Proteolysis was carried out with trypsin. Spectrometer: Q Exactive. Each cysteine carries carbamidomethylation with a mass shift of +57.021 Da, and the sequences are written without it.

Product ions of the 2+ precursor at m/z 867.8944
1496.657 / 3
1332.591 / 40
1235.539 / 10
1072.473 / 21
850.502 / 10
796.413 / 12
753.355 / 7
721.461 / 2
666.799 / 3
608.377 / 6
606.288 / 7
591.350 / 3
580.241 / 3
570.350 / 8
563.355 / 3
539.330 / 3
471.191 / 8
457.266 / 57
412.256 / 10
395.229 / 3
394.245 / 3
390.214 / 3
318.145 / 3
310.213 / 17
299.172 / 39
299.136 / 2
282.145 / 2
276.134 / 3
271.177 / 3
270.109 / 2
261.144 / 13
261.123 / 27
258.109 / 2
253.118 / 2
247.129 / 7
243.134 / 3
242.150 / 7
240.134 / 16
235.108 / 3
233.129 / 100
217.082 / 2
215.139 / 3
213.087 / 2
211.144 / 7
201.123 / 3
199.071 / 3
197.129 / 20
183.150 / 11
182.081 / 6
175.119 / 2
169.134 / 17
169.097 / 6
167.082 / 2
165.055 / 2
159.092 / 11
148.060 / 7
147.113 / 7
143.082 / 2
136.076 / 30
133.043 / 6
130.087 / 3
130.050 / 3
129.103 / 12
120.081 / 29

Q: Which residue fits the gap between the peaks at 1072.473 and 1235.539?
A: They sit 163.066 apart, and that matches tyrosine (Y) (residue mass 163.063).

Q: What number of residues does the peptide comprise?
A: Peptide length = 15 residues.

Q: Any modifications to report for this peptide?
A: No.

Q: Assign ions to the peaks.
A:
| m/z | ion |
|---|---|
| 147.113 | y1 |
| 390.214 | y3 |
| 606.288 | y5 |
| 753.355 | y6 |
| 1072.473 | y9 |
| 1235.539 | y10 |
| 1332.591 | y11 |
| 666.799 | y11 2+ |
| 143.082 | b2 |
| 240.134 | b3 |
| 129.103 | y1-H2O |
| 130.087 | y1-NH3 |
| 318.145 | int PYG |
| 580.241 | int PYGFD |
| 120.081 | Imm-F |
| 136.076 | Imm-Y |
| 159.092 | Imm-W |

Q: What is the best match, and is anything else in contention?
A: AAPYPYGFDFSEGWK
Posterior probability: 0.99

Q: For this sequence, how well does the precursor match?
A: The error is +1.0 ppm, given a calculated m/z of 867.8936.

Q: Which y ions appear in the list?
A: y1, y3, y5, y6, y9, y10 and y11.

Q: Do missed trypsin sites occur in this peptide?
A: No missed sites.